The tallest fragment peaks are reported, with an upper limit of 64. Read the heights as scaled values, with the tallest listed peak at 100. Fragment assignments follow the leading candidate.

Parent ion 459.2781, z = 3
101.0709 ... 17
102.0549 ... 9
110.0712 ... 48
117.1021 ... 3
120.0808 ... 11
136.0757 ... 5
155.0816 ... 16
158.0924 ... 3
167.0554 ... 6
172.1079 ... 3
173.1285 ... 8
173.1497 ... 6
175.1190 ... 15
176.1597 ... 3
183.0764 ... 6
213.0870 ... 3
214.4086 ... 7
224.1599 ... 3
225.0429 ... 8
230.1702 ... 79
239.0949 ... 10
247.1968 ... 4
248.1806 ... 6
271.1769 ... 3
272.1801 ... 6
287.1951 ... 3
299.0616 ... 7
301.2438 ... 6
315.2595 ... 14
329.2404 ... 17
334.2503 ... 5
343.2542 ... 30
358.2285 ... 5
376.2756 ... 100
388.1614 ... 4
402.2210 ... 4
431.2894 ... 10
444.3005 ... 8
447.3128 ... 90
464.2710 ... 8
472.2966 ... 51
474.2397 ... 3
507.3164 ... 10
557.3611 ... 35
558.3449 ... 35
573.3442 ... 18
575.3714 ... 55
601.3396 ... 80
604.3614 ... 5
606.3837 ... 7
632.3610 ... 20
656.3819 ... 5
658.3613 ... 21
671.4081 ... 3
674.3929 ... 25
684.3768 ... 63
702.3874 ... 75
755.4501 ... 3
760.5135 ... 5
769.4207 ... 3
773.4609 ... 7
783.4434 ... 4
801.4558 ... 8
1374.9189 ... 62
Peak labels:
| m/z | ion |
|---|---|
| 376.28 | y1 |
| 447.31 | y2 |
| 224.16 | y2^2+ |
| 575.37 | y3 |
| 343.25 | b1 |
| 472.30 | b2 |
| 601.34 | b3 |
| 702.39 | b4 |
| 801.46 | b5 |
| 557.36 | y3-18 |
| 558.34 | y3-17 |
| 684.38 | b4-18 |
| 783.44 | b5-18 |
| 315.26 | a1 |
| 444.30 | a2 |
| 573.34 | a3 |
| 674.39 | a4 |
| 773.46 | a5 |
| 101.07 | immonium Q |
| 102.05 | immonium E |
| 230.17 | intact tag |
Peptide matches:
* [TMT6plex]-LEETVQAK[TMT6plex] 99%
Molecular formula: C55[13C]8H108N12[15N]2O19; Bonds covered: 7 of 7; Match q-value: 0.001; From protein: Coronin-1A (CORO1A, P31146); Location: 454-461; Organism: Homo sapiens; Neutral mass: 1374.812 Da

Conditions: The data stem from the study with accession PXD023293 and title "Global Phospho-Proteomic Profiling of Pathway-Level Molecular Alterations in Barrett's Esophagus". This sample is of Homo sapiens origin. Digestion protease: trypsin. Instrument = Q Exactive HF-X. Fragments with a clear isotope pattern were recalculated as singly charged ions.